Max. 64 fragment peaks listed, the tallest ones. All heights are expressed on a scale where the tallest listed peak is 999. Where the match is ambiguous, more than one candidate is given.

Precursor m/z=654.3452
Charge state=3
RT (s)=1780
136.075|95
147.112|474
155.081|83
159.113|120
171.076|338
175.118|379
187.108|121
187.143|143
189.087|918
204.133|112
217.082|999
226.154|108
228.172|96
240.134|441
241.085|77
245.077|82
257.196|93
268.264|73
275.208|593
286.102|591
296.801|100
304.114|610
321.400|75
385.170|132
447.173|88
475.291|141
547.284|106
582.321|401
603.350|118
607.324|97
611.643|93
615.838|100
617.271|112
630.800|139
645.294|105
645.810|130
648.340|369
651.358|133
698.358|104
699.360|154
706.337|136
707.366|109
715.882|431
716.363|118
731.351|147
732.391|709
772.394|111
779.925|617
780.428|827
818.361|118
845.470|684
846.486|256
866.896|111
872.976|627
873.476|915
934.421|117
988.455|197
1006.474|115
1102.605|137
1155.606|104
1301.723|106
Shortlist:
- SESVKEAQEKLEQAEKK | 99%
Mods: none
Elemental formula: C82H141N23O32
Explained intensity: 73%
Backbone bonds with an ion: 14 of 16
From protein: Tropomyosin beta chain (TPM2, P07951)
Ions assigned:
| m/z | ion |
|---|---|
| 147.112 | y1 |
| 159.113 | int SV-28 |
| 187.108 | int SV |
| 189.087 | a2 |
| 217.082 | b2 |
| 228.172 | int VK |
| 257.196 | y2-18 |
| 275.208 | y2 |
| 286.102 | b3-18 |
| 304.114 | b3 |
| 385.170 | b4-18 |
| 475.291 | y4 |
| 582.321 | y15^3 |
| 603.350 | y5 |
| 607.324 | y10-17^2 |
| 615.838 | y10^2 |
| 648.340 | precursor-18^3 |
| 651.358 | y11^2 |
| 707.366 | y12-17^2 |
| 715.882 | y12^2 |
| 731.351 | b7 |
| 732.391 | y6 |
| 779.925 | y13^2 |
| 780.428 | y13^2 M+1 |
| 845.470 | y7 |
| 872.976 | y15^2 |
| 873.476 | y15^2 M+1 |
| 988.455 | b9 |
| 1102.605 | y9 |
| 1301.723 | y11 |

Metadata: Derived from Homo sapiens. Experimental condition: material: saphenous vein tissue; clinical group: normal saphenous vein; extract: 4 M guanidine hydrochloride extract. Note that fragmentation was by HCD.